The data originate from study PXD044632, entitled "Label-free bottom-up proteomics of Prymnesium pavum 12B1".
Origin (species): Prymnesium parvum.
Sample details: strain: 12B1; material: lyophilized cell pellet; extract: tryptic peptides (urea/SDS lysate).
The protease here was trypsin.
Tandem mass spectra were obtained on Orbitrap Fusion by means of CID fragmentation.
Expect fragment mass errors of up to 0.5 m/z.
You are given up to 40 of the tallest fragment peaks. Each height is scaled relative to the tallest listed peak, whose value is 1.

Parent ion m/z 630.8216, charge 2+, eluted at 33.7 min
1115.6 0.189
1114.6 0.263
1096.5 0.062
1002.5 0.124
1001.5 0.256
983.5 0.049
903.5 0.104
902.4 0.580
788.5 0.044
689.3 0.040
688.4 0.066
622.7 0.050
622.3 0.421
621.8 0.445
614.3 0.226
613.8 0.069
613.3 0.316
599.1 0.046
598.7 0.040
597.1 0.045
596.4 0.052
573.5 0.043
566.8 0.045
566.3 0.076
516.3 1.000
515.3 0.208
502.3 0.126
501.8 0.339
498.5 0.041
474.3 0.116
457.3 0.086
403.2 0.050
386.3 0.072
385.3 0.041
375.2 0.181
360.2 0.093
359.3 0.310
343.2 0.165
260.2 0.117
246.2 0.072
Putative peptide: EESRGEVDVLK
Reliability: 0.99
Competing matches: none close
Monoisotopic mass: 1259.6357 Da
Explained intensity: 50%
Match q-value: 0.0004
From protein: K Homology domain-containing protein (AB1Y20_008701, A0AB34IT52)
Species: Prymnesium parvum
Order not fixed by the main ion series: S3-R4, G5-E6
Labelled peaks:
- y2, 260.2
- y3, 359.3
- y3+i, 360.2
- y4-NH3, 457.3
- y4, 474.3
- y9(2+), 501.8
- b4, 502.3
- y10(2+), 566.3
- y5, 573.5
- prec-H2O(2+), 621.8
- b6, 688.4
- b8, 902.4
- b8+i, 903.5
- b9-H2O, 983.5
- b9, 1001.5
- b10-H2O, 1096.5
- b10, 1114.6
- b10+i, 1115.6